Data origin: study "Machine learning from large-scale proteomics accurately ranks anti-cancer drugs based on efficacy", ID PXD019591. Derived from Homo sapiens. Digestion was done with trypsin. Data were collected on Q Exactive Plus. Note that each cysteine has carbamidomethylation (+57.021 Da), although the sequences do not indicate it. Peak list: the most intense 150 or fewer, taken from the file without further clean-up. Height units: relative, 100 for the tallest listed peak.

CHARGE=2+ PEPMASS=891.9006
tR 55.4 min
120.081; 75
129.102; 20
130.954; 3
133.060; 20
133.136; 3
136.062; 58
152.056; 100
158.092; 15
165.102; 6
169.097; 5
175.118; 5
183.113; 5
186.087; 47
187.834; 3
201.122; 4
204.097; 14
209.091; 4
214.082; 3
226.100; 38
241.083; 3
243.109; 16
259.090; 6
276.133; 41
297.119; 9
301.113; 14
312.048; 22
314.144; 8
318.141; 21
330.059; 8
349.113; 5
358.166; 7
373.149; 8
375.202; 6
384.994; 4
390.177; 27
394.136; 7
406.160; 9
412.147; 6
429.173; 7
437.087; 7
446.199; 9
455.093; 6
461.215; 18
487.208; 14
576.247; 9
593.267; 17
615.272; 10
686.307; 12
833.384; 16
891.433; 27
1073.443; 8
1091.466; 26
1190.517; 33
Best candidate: DKNEQAFEEVFQNAN - 99%
Modified residues: none | Mass error: +0.6 ppm | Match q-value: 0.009 | Protein: Replication protein A 70 kDa DNA-binding subunit (RPA1, P27694) | Position in protein: 552-566 | Cleavage: one end was not made by the enzyme
Marked peaks: y1 133.060; y2 204.097; y3 318.141; y4 446.199; y5 593.267; b3 358.166; b4 487.208; b5 615.272; b6 686.307; b7 833.384; b9 1091.466; b10 1190.517; y2-H2O 186.087; y3-NH3 301.113; y4-NH3 429.173; y5-NH3 576.247; b9-H2O 1073.443; int QNA 314.144; int VFQ 375.202; int FQN 390.177; int FEE 406.160; int FQNA 461.215; Imm-F 120.081